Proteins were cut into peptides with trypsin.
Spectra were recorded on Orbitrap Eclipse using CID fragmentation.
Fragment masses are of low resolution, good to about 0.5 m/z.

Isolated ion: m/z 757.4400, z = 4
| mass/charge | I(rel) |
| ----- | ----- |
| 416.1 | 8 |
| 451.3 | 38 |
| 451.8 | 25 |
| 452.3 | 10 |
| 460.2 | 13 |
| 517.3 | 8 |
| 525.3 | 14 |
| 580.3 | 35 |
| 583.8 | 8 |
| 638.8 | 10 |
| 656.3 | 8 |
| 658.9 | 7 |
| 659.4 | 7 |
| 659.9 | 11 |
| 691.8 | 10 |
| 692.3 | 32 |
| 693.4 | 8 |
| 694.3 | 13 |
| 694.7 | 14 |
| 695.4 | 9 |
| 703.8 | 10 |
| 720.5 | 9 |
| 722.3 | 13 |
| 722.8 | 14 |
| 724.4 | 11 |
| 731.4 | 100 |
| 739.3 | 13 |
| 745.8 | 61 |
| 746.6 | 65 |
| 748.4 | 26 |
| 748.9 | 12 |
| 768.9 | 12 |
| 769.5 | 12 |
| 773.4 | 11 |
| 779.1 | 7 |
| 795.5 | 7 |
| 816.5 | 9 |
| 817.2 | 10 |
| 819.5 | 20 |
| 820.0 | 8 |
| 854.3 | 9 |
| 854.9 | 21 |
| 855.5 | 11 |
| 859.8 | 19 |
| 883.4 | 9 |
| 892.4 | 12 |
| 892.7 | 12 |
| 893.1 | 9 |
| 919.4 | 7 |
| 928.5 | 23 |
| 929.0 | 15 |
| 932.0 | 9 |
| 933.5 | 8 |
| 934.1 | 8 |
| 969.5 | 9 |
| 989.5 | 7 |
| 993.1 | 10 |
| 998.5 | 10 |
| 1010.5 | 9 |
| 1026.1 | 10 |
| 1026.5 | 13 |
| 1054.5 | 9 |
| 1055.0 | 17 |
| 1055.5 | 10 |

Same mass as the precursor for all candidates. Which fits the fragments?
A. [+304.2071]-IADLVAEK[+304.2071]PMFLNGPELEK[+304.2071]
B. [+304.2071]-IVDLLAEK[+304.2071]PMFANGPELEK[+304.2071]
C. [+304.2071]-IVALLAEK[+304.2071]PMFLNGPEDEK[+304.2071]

B, [+304.2071]-IVDLLAEK[+304.2071]PMFANGPELEK[+304.2071]. Matching the b and y ions to the spectrum gives 10 for A, 14 for B and 5 for C.

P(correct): 99%
Fragment assignments: 451.3: y1 | 580.3: y2 | 919.4: y5 | 720.5: y10 2+ | 768.9: y11 2+ | 517.3: b2 | 933.5: b11 2+ | 1026.1: b13 2+ | 745.8: b8 2+ or b4